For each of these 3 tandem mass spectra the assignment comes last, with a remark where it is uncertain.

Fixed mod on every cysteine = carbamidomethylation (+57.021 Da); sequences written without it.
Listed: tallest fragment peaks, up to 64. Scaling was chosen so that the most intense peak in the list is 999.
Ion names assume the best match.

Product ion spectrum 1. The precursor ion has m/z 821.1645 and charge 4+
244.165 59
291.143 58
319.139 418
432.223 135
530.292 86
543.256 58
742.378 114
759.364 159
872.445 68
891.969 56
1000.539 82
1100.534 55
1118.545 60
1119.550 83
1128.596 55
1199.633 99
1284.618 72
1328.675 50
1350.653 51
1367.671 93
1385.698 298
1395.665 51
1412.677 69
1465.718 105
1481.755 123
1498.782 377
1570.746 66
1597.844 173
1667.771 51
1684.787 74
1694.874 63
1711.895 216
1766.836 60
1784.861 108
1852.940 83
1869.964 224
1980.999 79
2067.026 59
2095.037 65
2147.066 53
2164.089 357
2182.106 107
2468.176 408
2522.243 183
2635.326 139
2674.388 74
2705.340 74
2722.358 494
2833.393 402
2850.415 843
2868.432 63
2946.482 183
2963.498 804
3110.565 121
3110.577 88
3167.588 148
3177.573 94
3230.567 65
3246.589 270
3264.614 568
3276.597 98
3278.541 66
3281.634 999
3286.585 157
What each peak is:
244.165 y2
530.292 y5
759.364 y7
872.445 y8
1000.539 y9
1128.596 y10
1199.633 y11
1328.675 y12
1385.698 y13
1498.782 y14
1597.844 y15
1711.895 y16
891.969 y17(2+)
1869.964 y18
2067.026 y20
2164.089 y21
2522.243 y24
2635.326 y25
2722.358 y26
2850.415 y27
2963.498 y28
3110.577 y29
3167.588 y30
319.139 b3
432.223 b4
1118.545 b10
1284.618 b12
1412.677 b13
1570.746 b15
1684.787 b16
1481.755 y14-NH3
1694.874 y16-NH3
1852.940 y18-NH3
1980.999 y19-NH3
2147.066 y21-NH3
2705.340 y26-NH3
2833.393 y27-NH3
2946.482 y28-NH3
543.256 b5-NH3
1100.534 b10-H2O
1667.771 b16-NH3
1766.836 b17-NH3
291.143 a3
3281.634 parent
1119.550 b10 iso1
Best candidate: NGFIQSLKDDPS[Dehydrated]QSANVLGEAQKLNDSQAPK 55%; or NGFIQSLKD[Dehydrated]DPSQSANVLGEAQKLNDSQAPK 10%; or NGFIQSLKDD[Dehydrated]PSQSANVLGEAQKLNDSQAPK 10%; or NGFIQS[Dehydrated]LKDDPSQSANVLGEAQKLNDSQAPK 10%; or something else 15%
The fragments leave the site open.
Source protein: Immunoglobulin G-binding protein A (spa, P38507)
Location: 62-92
Neutral mass: 3280.629 Da

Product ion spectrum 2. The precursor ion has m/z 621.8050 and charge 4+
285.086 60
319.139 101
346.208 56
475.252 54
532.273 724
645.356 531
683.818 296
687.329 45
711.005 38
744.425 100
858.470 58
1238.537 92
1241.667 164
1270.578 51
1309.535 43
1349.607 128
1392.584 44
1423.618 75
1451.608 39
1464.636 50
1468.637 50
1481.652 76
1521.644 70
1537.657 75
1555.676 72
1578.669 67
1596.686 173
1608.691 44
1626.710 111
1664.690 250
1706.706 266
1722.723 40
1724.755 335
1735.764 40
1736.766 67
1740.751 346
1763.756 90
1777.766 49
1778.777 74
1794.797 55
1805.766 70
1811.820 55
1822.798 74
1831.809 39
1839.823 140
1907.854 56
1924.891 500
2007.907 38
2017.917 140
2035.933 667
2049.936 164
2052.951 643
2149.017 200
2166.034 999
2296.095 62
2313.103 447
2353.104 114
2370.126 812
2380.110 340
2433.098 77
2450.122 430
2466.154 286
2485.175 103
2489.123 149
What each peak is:
346.208 y3
475.252 y4
532.273 y5
645.356 y6
744.425 y7
858.470 y8
1481.652 y14
1596.686 y15
1924.891 y18
2052.951 y19
2166.034 y20
2313.103 y21
2370.126 y22
319.139 b3
1468.637 b13
1555.676 b14
1626.710 b15
1740.751 b16
1839.823 b17
1464.636 y14-NH3
1578.669 y15-H2O
1907.854 y18-NH3
2035.933 y19-NH3
2149.017 y20-NH3
2296.095 y21-NH3
2353.104 y22-NH3
1451.608 b13-NH3
1537.657 b14-H2O
1608.691 b15-H2O
1822.798 b17-NH3
1811.820 a17
Best candidate: NGFIQSLKDDPSQSANVLGEAQK with a potassium ion in place of a proton (+37.956 Da) (unlocalised) 90%
Source protein: Immunoglobulin G-binding protein A (spa, P38507)
Location: 62-84
Neutral mass: 2483.191 Da

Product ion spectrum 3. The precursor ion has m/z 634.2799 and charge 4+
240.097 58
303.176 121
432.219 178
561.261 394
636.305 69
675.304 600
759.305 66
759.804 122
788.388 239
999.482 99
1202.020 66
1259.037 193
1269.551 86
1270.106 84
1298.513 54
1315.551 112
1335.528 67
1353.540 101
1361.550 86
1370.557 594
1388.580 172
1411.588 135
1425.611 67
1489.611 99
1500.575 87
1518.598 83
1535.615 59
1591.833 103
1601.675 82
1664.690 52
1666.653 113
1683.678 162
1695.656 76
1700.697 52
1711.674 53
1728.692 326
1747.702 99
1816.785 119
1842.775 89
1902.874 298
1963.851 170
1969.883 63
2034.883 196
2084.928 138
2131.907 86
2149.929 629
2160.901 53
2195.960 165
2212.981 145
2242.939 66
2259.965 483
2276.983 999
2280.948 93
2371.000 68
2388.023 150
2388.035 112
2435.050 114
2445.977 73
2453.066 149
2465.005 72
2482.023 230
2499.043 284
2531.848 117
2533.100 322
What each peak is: nothing assigned
Best candidate: unidentified
Neutral mass: 2533.090 Da

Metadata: The sample comes from Homo sapiens. The study asks how hypoxia promotes glycolysis beyond HIF-1-driven transcription of glycolytic enzymes. Rate-limiting glycolytic enzymes were immunoprecipitated from Caco-2 intestinal epithelial cells kept in normoxia or hypoxia (1% O2), and their interactomes were analysed by mass spectrometry. Peptides were generated by digestion with trypsin. Instrument = Q Exactive. Charge deconvolution was applied to those fragments whose charge was readable.